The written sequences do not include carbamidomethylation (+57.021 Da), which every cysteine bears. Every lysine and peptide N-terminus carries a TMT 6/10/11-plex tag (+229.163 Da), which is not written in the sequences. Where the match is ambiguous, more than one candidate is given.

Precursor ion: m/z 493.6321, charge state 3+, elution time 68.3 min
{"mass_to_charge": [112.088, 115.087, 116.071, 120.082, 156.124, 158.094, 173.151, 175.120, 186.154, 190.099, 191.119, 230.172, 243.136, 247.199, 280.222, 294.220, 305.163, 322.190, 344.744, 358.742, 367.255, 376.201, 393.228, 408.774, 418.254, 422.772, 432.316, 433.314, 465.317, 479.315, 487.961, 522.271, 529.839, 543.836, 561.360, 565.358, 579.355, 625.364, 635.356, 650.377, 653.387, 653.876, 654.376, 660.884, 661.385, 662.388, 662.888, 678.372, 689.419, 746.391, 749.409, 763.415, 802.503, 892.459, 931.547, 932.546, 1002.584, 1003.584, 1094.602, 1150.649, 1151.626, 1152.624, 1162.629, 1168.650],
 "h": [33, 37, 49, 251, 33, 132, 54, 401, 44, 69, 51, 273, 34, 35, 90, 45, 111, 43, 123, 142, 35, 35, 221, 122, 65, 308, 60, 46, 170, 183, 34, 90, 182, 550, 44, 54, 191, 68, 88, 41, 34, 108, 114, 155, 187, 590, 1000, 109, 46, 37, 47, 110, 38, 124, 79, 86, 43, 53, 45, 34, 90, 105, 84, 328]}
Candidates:
1) KEQLEAFR, probability 99%
PTMs: only the fixed ones
Calculated mass: 1477.8659 Da
Share of listed intensity explained: 41%
Bond coverage: 7 of 7
Protein: Nickel-dependent hydrogenase large subunit (Dhaf_3270, B8G2D8)
Location: 213-220
Species: Desulfitobacterium hafniense
Precursor neutral mass: 1477.874 Da
Assignments: 175.120 is y1; 322.190 is y2; 393.228 is y3; 522.271 is y4; 635.356 is y5; 763.415 is y6; 892.459 is y7; 294.220 is b1²⁺; 358.742 is b2²⁺; 422.772 is b3²⁺; 479.315 is b4²⁺; 543.836 is b5²⁺; 579.355 is b6²⁺; 158.094 is y1-NH3; 305.163 is y2-NH3; 376.201 is y3-NH3; 746.391 is y6-NH3; 487.961 is prec-NH3³⁺; 112.088 is imm R-NH3; 120.082 is imm F; 230.172 is tag ion

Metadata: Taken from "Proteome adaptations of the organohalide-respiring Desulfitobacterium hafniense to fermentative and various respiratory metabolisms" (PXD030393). Sample source (organism): Desulfitobacterium hafniense DCB-2. The sample: strain: DCB-2; material: cells; extract: OFF-Gel peptide fraction; fraction: 07. The sample was digested using trypsin. Instrument = Orbitrap Fusion Lumos; fragmentation = HCD.